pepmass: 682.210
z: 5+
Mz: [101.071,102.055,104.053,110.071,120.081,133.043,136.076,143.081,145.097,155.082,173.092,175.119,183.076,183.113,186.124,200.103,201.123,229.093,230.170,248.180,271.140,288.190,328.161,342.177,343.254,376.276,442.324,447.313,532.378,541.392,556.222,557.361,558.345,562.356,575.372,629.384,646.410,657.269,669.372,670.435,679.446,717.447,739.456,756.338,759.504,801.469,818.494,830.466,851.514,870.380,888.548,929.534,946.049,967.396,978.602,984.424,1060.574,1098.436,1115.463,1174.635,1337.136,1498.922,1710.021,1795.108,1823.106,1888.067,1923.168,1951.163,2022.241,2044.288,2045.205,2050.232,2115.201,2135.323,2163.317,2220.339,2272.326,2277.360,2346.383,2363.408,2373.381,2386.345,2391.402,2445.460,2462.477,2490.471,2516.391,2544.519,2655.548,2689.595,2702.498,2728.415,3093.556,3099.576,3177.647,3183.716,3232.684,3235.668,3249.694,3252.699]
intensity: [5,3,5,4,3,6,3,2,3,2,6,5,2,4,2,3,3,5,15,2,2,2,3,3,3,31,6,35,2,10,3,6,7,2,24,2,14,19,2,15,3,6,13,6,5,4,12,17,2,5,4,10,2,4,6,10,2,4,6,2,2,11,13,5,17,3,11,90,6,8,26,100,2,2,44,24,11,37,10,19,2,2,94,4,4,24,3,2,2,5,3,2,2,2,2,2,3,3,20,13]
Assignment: [TMT6plex]-YIK[TMT6plex]DK[TMT6plex]YPNLQVIGGNVVTAAQAK[TMT6plex] (prob. 0.99)
Elemental formula: C145[13C]16H264N34[15N]4O41; Matched intensity: 69%; Cleavages seen: 17 of 22; Precursor neutral mass: 3406.014 Da; Stretches of unproven order: Y1-D4, K5-Y6, P7-N8
Peaks accounted for: 101.071 [immonium Q], 136.076 [immonium Y], 143.081 [internal AA], 145.097 [internal TA-CO], 155.082 [internal TA-H2O], 173.092 [internal TA], 183.113 [internal VT-H2O], 200.103 [internal AQ], 201.123 [internal VT], 229.093 [internal GGN], 230.170 [tag ion], 271.140 [internal GNV], 288.190 [y3++], 328.161 [internal GGNV], 342.177 [internal IGGN], 376.276 [y1+], 447.313 [y2+], 557.361 [y3-H2O+], 558.345 [y3-NH3+], 575.372 [y3+], 629.384 [y4-NH3+], 646.410 [y4+], 717.447 [y5+], 801.469 [y6-NH3+], 818.494 [y6+], 946.049 [y17-H2O++], 978.602 [b4+], 1498.922 [b6+], 1710.021 [b8+], 1795.108 [a9+], 1823.106 [b9+], 1923.168 [a10+], 1951.163 [b10+], 2022.241 [a11+], 2050.232 [b11+], 2135.323 [a12+], 2163.317 [b12+], 2220.339 [b13+], 2277.360 [b14+], 2363.408 [a15+], 2373.381 [b15-H2O+], 2391.402 [b15+], 2462.477 [a16+], 2490.471 [b16+]

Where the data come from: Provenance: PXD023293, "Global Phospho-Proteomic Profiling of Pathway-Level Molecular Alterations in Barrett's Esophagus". Species of origin: Homo sapiens. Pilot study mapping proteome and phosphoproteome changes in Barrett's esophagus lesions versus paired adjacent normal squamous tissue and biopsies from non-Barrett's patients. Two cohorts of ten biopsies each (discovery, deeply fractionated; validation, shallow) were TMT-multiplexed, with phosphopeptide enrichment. Recorded for this sample: material: esophageal biopsy; multiplexed: Barrett's esophagus, paired adjacent normal and non-Barrett's control biopsies. The protease here was trypsin. Acquisition was done on Q Exactive HF-X. Fragment m/z values are singly charged equivalents where a charge could be assigned, and as recorded otherwise.